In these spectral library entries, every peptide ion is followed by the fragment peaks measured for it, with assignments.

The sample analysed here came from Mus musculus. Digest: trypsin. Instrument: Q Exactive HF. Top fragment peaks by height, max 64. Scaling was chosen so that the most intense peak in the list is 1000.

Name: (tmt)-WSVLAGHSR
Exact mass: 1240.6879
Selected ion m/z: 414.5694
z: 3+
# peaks
mz=120.081 int=153,
mz=136.076 int=39,
mz=155.070 int=128,
mz=158.092 int=77 "y1-NH3",
mz=159.113 int=56,
mz=167.093 int=72 "GH-CO internal",
mz=170.121 int=62,
mz=173.120 int=32,
mz=173.150 int=124,
mz=175.119 int=364 "y1",
mz=175.156 int=39,
mz=176.160 int=128,
mz=178.061 int=75,
mz=185.128 int=43 "LA internal",
mz=188.092 int=100,
mz=188.160 int=72,
mz=195.088 int=226 "GH internal",
mz=197.165 int=81,
mz=200.108 int=105 "y3^2+",
mz=215.636 int=40,
mz=225.098 int=80 "HS internal",
mz=228.619 int=77 "y4^2+",
mz=229.167 int=38,
mz=230.170 int=706 "tag ion",
mz=244.140 int=45 "y2-H2O",
mz=245.124 int=46 "y2-NH3",
mz=248.114 int=66,
mz=248.181 int=131,
mz=262.151 int=177 "y2",
mz=264.138 int=39 "y5^2+",
mz=266.125 int=169 "AGH internal",
mz=272.171 int=109,
mz=273.212 int=49,
mz=282.120 int=55 "GHS internal",
mz=315.259 int=40,
mz=317.202 int=40,
mz=321.167 int=37,
mz=343.254 int=56,
mz=344.976 int=264,
mz=373.239 int=52,
mz=374.224 int=45,
mz=376.276 int=131,
mz=382.183 int=78 "y3-NH3",
mz=388.254 int=97 "a1",
mz=399.209 int=53 "y3",
mz=416.249 int=373 "b1",
mz=430.286 int=61,
mz=439.205 int=51 "y4-NH3",
mz=442.322 int=42,
mz=456.231 int=278 "y4",
mz=473.271 int=50,
mz=474.332 int=48,
mz=475.287 int=163 "a2",
mz=485.271 int=256 "b2-H2O",
mz=497.328 int=43,
mz=503.281 int=1000 "b2",
mz=510.241 int=86 "y5-NH3",
mz=527.269 int=411 "y5",
mz=574.355 int=217 "a3",
mz=577.354 int=38,
mz=584.339 int=101 "b3-H2O",
mz=602.350 int=329 "b3",
mz=640.353 int=133 "y6",
mz=715.434 int=65 "b4"
$$$$
Reliability: very high